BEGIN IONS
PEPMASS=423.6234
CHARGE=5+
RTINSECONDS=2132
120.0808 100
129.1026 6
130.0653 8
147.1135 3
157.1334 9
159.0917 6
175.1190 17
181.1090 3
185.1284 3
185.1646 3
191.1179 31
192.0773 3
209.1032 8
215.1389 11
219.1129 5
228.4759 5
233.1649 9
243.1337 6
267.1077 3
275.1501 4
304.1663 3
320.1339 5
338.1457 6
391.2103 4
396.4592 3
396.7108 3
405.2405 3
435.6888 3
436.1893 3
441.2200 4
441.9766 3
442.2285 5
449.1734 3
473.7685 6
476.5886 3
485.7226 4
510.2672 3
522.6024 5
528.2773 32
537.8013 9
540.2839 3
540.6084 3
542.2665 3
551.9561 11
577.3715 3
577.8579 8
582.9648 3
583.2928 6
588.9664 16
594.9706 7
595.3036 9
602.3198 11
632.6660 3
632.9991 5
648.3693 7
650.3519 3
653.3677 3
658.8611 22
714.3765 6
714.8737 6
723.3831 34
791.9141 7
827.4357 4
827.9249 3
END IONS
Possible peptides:
- AFLEAHELEQHRVIHER | 99%
Modifications: none | Chemical formula: C93H144N30O27 | Intensity explained: 71% | Source protein: Zinc finger protein 629 (ZNF629, Q9UEG4) | Position in protein: 522-538 | Measured neutral mass: 2113.081 Da
Ion assignments: 120.0808 -> imm F; 175.1190 -> y1; 181.1090 -> AH-CO internal; 191.1179 -> a2; 209.1032 -> AH internal; 215.1389 -> LE-CO internal; 219.1129 -> b2; 243.1337 -> LE internal; 267.1077 -> HE internal; 320.1339 -> EAH-H2O internal; 338.1457 -> EAH internal; 405.2405 -> y6^2+; 441.2200 -> y3; 473.7685 -> y7^2+; 528.2773 -> y12^3+; 537.8013 -> y8^2+; 551.9561 -> y13^3+; 594.9706 -> y14^3+; 595.3036 -> y14^3+ 13C; 602.3198 -> y9^2+; 632.6660 -> y15^3+; 632.9991 -> y15^3+ 13C; 650.3519 -> y10-NH3^2+; 653.3677 -> y5; 658.8611 -> y10^2+; 714.3765 -> y11-H2O^2+; 714.8737 -> y11-NH3^2+; 723.3831 -> y11^2+; 791.9141 -> y12^2+; 827.4357 -> y13^2+

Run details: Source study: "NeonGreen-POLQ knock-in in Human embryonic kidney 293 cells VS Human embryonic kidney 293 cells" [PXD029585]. In terms of species, the sample is from Homo sapiens. Experimental condition: strain: HEK-293T; material: nuclear extract; extract: mNeonGreen-Trap immunoprecipitation. The proteins were cleaved with trypsin. The fragmentation method was HCD, and the measurements were made on Orbitrap Exploris 480.